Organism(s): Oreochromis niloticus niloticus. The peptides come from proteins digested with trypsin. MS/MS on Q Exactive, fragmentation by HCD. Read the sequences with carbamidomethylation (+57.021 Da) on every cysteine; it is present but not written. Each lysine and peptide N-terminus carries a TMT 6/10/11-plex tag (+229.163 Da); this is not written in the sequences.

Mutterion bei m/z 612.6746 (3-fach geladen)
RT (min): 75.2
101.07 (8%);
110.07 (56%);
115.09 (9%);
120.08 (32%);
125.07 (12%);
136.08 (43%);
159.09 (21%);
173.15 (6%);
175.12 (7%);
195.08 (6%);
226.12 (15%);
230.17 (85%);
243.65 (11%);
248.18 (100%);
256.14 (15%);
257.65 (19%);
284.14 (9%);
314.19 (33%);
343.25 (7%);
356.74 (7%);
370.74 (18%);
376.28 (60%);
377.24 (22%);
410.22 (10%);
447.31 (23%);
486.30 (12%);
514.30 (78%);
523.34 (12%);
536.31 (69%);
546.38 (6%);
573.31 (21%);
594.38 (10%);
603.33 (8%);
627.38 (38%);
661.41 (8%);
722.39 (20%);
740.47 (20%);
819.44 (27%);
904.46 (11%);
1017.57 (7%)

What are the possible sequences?
FHLLYNPWCK (secure)

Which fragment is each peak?
110.07 Imm-H; 120.08 Imm-F; 136.08 Imm-Y; 159.09 Imm-W; 230.17 tag ion; 256.14 internal PW-CO; 257.65 b2 2+; 284.14 internal PW; 314.19 b3 2+; 370.74 b4 2+; 376.28 y1; 377.24 b1; 410.22 y4 2+; 486.30 a2; 514.30 b2; 536.31 y2; 627.38 b3; 722.39 y3; 740.47 b4; 819.44 y4; 1017.57 b6

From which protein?
protein-glutamine gamma-glutamyltransferase (LOC100534558, A0A669DW50), residues 148 to 157; number of other genes with the same peptide: 2.